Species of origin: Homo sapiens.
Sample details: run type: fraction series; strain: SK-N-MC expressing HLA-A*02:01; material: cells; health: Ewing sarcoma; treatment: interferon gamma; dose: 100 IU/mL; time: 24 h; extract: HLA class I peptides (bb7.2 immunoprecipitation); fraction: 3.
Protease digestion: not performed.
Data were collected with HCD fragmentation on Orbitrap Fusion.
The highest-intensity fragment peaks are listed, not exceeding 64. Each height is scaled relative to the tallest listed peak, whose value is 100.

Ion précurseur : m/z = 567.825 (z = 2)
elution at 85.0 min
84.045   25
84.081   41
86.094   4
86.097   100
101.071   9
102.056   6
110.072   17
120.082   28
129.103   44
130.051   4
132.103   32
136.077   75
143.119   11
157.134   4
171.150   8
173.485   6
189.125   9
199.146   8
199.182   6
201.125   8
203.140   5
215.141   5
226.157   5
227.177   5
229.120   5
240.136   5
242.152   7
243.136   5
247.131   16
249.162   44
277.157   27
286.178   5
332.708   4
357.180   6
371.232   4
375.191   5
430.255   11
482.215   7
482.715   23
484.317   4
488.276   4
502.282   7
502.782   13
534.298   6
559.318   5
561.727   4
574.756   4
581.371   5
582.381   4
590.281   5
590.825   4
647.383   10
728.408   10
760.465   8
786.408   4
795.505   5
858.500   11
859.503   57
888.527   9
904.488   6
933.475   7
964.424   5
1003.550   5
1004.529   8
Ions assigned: 132.103 y1 +L, 247.131 y2 +D, 375.191 y3 +Q, 488.276 y4 +L, 858.500 y7 +KEI, 277.157 b2 +YL, 534.298 b4 +KE, 647.383 b5 +I, 760.465 b6 +L, 888.527 b7 +Q, 1003.550 b8 +D, 502.282 b8 2+, 229.120 y2-H2O, 357.180 y3-H2O, 249.162 a2, 559.318 prec-NH3 2+, 199.182 int(IL-CO), 215.141 int(EI-CO), 227.177 int(IL), 242.152 int(LQ), 243.136 int(EI), 371.232 int(LKE), 484.317 int(LKEI), 84.045 imm. E-H2O, 84.081 imm. K-NH3, 86.097 imm. L/I, 101.071 imm. Q, 102.056 imm. E, 136.077 imm. Y
Best match: YLKEILQDL - 99%
Molecular formula: C53H87N11O16
Intensity explained: 58%
Source protein: Proteasome adapter and scaffold protein ECM29 (ECPAS, Q5VYK3)
Protein positions: 1159-1167
Order taken from the database: Y1-L2, K3-E4